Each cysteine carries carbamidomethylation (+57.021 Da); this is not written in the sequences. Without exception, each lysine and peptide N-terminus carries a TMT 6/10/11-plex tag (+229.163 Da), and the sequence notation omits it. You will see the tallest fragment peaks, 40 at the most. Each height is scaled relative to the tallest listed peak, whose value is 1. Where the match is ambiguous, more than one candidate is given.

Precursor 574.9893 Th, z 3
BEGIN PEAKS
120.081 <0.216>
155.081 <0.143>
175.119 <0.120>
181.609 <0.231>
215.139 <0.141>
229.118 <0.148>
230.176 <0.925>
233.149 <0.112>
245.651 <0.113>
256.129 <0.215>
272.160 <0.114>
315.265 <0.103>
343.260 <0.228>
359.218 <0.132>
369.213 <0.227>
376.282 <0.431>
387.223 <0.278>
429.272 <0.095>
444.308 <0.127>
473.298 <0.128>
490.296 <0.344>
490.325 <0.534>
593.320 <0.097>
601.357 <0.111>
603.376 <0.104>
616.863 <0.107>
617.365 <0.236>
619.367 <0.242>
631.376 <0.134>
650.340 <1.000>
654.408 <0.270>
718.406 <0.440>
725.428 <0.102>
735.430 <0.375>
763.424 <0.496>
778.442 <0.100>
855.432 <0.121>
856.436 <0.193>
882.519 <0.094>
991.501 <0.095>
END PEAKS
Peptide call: IM[+15.9949]IDLDGTENK
Posterior probability: 99%
PTMs: oxidation on M2; Chemical formula: C68[13C]8H129N15[15N]2O25S; Precursor mass error: +10.7 ppm; Matched intensity: 32%; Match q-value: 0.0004; Neutral mass: 1721.946 Da
Assignments:
  315.265 a1
  343.260 b1
  376.282 y1
  473.298 y2-NH3
  490.296 b2
  490.325 y2
  601.357 y3-H2O
  603.376 b3
  619.367 y3
  654.408 b4-CH4SO
  718.406 b4
  882.519 b6-CH4SO

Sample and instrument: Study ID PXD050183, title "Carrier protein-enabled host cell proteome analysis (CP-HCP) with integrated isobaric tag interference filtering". The analysed material came from Escherichia coli. Sample details: strain: DH5-alpha; material: cell lysate digest; medium: LB broth. The digest was prepared with trypsin. Spectra were recorded on Orbitrap Fusion using HCD fragmentation.